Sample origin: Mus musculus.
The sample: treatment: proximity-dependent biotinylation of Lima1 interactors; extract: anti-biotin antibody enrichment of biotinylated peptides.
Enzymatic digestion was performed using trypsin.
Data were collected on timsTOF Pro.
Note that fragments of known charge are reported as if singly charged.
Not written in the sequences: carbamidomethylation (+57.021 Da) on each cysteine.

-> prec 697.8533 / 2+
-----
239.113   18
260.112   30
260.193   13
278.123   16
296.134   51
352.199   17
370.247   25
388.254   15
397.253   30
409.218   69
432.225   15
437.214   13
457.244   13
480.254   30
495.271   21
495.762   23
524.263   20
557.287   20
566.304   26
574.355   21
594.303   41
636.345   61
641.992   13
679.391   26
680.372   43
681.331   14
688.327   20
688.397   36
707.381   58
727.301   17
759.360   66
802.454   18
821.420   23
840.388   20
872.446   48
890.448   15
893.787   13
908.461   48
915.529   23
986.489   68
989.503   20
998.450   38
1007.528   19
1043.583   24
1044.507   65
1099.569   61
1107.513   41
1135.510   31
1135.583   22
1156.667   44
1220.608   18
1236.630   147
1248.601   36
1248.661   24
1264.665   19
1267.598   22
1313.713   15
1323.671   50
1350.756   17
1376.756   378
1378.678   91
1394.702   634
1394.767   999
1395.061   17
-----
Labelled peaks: y(2) +LK 260.193; y(3) +H 397.253; y(4) +C 557.287; y(5) +M 688.327; y(6) +A 759.360; y(7) +L 872.446; y(8) +N 986.489; y(9) +L 1099.569; y(10) +H 1236.630; y(11) +S 1323.671; b(3) +ASH 296.134; b(4) +L 409.218; b(6) +NL 636.345; b(7) +A 707.381; b(9) +MC 998.450; b(10) +H 1135.510; b(11) +L 1248.601; b(3)-H2O 278.123; a(7) 679.391; a(10) 1107.513; p 1394.702
Candidate: ASHLNLAMCHLK - almost certain, 99%
Precursor error: -2.7 ppm
Explained intensity: 40%
Bonds covered: 11 of 11
Taxon: Mus musculus
Specificity: one end was not made by the enzyme
Order taken from the database: none